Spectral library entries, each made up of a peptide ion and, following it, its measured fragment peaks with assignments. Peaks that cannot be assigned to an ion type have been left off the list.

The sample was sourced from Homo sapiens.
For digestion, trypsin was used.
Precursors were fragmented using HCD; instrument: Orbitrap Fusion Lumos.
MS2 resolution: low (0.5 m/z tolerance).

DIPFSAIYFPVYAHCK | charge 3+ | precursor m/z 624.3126
201.11 100 a2
229.05 13 b2
298.14 12 a3
369.18 9 y3-H2O
387.13 11 y3
409.27 47 y7++
458.16 12 y4
516.37 33 y13+++
621.30 34 y5
720.35 12 y6
817.35 98 y7
818.35 34 y7 M+1
822.08 11 y14++
964.54 22 y8
965.59 10 y8 M+1
1127.51 34 y9
1128.57 24 y9 M+1
1398.73 14 y12
Match confidence: near certain